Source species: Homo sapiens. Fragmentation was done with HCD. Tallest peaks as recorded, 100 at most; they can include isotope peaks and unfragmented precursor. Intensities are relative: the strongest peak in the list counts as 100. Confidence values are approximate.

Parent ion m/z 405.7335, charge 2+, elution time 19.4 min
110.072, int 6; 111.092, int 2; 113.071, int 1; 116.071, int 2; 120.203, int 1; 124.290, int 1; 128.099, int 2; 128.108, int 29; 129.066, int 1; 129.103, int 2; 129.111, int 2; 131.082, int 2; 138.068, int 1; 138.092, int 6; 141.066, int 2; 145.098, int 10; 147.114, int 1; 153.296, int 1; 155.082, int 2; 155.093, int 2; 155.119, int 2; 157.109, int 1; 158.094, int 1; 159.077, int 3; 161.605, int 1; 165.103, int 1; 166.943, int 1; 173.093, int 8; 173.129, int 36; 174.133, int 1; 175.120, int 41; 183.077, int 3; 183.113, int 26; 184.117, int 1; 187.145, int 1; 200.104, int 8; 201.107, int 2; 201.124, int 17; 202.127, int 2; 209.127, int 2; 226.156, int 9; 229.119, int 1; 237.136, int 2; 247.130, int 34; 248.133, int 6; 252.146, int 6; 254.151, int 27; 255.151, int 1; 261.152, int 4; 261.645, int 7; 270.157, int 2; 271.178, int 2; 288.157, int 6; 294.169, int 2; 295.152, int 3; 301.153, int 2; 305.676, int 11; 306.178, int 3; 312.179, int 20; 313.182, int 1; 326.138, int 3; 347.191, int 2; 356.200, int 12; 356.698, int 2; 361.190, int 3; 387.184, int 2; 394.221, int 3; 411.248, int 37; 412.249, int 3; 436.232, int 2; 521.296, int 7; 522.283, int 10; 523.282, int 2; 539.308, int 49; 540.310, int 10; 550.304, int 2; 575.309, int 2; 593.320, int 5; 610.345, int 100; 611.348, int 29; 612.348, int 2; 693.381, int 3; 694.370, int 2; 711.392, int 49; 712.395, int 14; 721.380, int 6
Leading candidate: VTAQVHR [99%]
PTMs: none
Calculated mass: 809.4508 Da
Precursor mass error: +2.0 ppm
Species: Homo sapiens
Marked peaks: Imm-H at 110.072; internal TA-CO at 145.098; internal TA-H2O at 155.082; y1-H2O at 157.109; y1-NH3 at 158.094; internal TA at 173.093; a2 at 173.129; a2 isotope at 174.133; y1 at 175.120; b2-H2O at 183.113; b2-H2O isotope at 184.117; internal AQ at 200.104; internal AQ isotope at 201.107; b2 at 201.124; b2 isotope at 202.127; internal VH at 237.136; b3-H2O at 254.151; b3-H2O isotope at 255.151; y4-NH3++ at 261.645; y4++ at 270.157; y2-H2O at 294.169; y2-NH3 at 295.152; internal TAQ at 301.153; y5++ at 305.676; y5++ isotope at 306.178; y2 at 312.179; y2 isotope at 313.182; y6-H2O++ at 347.191; y6++ at 356.200; y6++ isotope at 356.698; y3-NH3 at 394.221; y3 at 411.248; y3 isotope at 412.249; internal AQVH at 436.232; y4-H2O at 521.296; y4-NH3 at 522.283; y4-NH3 isotope at 523.282; y4 at 539.308; y4 isotope at 540.310; y5-NH3 at 593.320; y5 at 610.345; y5 isotope at 611.348; y5 2nd isotope at 612.348; y6-H2O at 693.381; y6-NH3 at 694.370; y6 at 711.392; y6 isotope at 712.395